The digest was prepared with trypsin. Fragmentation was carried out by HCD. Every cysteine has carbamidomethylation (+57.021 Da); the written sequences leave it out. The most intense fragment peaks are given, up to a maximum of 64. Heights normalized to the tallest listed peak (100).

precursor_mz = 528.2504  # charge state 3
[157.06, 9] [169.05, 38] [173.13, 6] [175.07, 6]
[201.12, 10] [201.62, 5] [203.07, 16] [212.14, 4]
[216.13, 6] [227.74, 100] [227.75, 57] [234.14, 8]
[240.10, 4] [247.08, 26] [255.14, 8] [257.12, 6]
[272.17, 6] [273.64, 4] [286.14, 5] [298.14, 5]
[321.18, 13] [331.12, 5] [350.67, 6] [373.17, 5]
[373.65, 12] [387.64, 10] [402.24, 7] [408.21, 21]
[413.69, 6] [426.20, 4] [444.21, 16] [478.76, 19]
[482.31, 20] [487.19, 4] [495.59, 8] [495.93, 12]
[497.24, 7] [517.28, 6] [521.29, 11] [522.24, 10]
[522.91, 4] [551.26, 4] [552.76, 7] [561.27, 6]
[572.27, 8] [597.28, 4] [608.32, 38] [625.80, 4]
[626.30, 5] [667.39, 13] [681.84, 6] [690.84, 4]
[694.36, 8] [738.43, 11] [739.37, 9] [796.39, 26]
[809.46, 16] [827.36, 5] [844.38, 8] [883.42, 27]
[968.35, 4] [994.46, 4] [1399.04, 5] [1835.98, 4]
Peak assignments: 175.07: a2; 203.07: b2; 216.13: y2-18; 234.14: y2; 257.12: internal GAQ; 286.14: internal DIG; 298.14: b3-18; 321.18: y3; 373.17: b4; 408.21: y4; 426.20: b5-18; 444.21: b5; 497.24: y10-18^2+; 521.29: y5; 522.24: p-18^3+; 561.27: y11-18^2+; 572.27: b6; 597.28: y12-17^2+; 608.32: y6; 681.84: y14-18^2+; 690.84: y14^2+; 739.37: y7; 796.39: y8; 827.36: b9-17; 844.38: b9; 883.42: y9
Leading candidate: SDIGAQQSGMSLSSSK (0.99)
Modified residues: none | Elemental formula: C62H107N19O27S | Error: -0.7 ppm | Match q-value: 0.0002 | Precursor neutral mass: 1581.729 Da